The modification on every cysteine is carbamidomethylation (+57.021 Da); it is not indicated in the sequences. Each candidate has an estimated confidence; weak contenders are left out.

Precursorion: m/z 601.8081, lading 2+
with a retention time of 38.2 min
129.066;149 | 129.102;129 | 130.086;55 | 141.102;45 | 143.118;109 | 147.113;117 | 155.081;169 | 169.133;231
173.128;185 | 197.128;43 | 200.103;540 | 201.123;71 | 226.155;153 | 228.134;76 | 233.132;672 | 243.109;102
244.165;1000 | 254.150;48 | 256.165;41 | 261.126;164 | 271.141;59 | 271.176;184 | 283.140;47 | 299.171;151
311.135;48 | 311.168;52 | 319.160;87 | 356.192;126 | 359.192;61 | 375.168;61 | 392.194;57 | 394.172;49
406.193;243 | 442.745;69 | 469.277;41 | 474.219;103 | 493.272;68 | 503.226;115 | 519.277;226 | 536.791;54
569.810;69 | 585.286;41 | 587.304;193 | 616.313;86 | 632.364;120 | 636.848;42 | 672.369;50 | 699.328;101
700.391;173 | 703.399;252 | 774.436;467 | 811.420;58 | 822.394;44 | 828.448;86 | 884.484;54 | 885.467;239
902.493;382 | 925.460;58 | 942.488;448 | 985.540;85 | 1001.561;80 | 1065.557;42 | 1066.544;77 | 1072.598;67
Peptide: M(ox)INQLLDDPK
Certainty: 99%
PTMs: oxidation on M1
Calculated monoisotopic mass: 1201.6013 Da
Precursor error: +0.3 ppm
Bond coverage: 8 of 9
Precursor neutral mass: 1201.602 Da
Ion assignments:
129.066;149 none | 129.102;129 y1-18 | 130.086;55 y1-17 | 141.102;45 none | 143.118;109 none | 147.113;117 y1 | 155.081;169 none | 169.133;231 none
173.128;185 none | 197.128;43 b2-64 | 200.103;540 none | 201.123;71 none | 226.155;153 y2-18 | 228.134;76 none | 233.132;672 a2 | 243.109;102 none
244.165;1000 y2 | 254.150;48 none | 256.165;41 none | 261.126;164 b2 | 271.141;59 none | 271.176;184 none | 283.140;47 none | 299.171;151 none
311.135;48 none | 311.168;52 b3-64 | 319.160;87 none | 356.192;126 internal INQ | 359.192;61 y3 | 375.168;61 b3 | 392.194;57 none | 394.172;49 none
406.193;243 none | 442.745;69 none | 469.277;41 internal INQL | 474.219;103 y4 | 493.272;68 none | 503.226;115 b4 | 519.277;226 none | 536.791;54 none
569.810;69 precursor-64^2+ | 585.286;41 none | 587.304;193 y5 | 616.313;86 b5 | 632.364;120 none | 636.848;42 none | 672.369;50 none | 699.328;101 none
700.391;173 y6 | 703.399;252 none | 774.436;467 none | 811.420;58 y7-17 | 822.394;44 none | 828.448;86 y7 | 884.484;54 none | 885.467;239 none
902.493;382 none | 925.460;58 y8-17 | 942.488;448 y8 | 985.540;85 none | 1001.561;80 none | 1065.557;42 none | 1066.544;77 none | 1072.598;67 none

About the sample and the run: Sample source (organism): Homo sapiens. Fragmentation: HCD.